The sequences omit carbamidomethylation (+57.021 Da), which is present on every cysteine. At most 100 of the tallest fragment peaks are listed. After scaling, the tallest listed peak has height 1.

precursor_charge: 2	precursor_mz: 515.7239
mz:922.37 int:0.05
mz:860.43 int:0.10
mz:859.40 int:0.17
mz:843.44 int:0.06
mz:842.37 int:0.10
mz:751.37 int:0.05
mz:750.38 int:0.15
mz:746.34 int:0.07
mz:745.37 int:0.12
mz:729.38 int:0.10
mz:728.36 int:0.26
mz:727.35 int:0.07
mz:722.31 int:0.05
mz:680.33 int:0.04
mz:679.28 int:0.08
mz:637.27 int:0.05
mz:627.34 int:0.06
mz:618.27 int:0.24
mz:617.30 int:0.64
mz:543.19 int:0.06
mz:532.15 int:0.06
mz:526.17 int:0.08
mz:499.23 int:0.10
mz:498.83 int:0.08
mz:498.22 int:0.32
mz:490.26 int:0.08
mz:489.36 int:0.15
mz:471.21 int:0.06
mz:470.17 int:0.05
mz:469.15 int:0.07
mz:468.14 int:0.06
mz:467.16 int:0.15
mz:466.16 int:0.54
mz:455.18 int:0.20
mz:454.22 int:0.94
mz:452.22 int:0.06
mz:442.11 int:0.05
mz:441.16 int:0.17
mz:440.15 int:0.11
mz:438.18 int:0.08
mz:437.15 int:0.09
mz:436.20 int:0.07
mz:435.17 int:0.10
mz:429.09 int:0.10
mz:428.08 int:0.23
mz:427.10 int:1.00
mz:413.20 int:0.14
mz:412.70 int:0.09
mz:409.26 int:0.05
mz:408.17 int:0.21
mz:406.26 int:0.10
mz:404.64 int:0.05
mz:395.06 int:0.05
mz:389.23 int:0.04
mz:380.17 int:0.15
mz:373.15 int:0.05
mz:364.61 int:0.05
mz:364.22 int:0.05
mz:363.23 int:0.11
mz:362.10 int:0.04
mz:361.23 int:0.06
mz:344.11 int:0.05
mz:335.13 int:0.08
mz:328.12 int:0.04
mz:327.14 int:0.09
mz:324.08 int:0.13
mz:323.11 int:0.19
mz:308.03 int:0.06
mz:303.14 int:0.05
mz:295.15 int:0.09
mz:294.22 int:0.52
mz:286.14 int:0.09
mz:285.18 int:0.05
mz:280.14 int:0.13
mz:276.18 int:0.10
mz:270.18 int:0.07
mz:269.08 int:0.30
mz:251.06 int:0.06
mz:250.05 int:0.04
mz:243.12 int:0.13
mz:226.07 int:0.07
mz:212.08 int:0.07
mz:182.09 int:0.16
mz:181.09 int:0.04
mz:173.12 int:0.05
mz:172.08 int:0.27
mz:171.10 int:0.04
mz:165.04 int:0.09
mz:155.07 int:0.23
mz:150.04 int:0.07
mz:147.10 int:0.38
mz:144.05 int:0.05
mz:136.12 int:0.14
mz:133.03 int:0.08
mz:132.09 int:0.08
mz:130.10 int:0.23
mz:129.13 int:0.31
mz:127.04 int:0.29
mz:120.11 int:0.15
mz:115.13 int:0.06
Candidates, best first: {"GNNQYCFK": "99%"}
PTMs: only the fixed ones
Molecular formula: C44H63N13O14S
Monoisotopic mass: 1029.4338 Da
Neutral mass: 1029.433 Da
Annotated peaks: 454.22 y3, 617.30 y4, 294.22 y2, 147.10 y1, 129.13 y1-H2O, 269.08 b3-NH3, 172.08 b2, 728.36 y5-NH3, 618.27 y4 M+1, 155.07 b2-NH3, 455.18 y3 M+1, 859.40 y6, 120.11 Imm-F, 136.12 Imm-Y, 745.37 y5, 860.43 y6 M+1, 276.18 y2-H2O, 729.38 y5-NH3 M+1, 842.37 y6-NH3, 437.15 y3-NH3, 286.14 b3, 746.34 y5 M+1, 727.35 y5-H2O, 843.44 y6-NH3 M+1, 373.15 y5++, 144.05 a2

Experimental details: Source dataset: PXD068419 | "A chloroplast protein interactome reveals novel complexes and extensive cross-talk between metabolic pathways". Sample source (organism): Chlamydomonas reinhardtii. Experimental condition: material: cells; genotype: expressing Venus-3xFLAG-tagged chloroplast protein; treatment: anti-FLAG affinity purification; medium: TP medium, air bubbling, 150 umol photons m-2 s-1 light; extract: FLAG pull-down eluate, in-gel tryptic digest. Proteolytic enzyme: trypsin. The spectra were recorded on Orbitrap Fusion Lumos. MS2 resolution: low (0.5 m/z tolerance).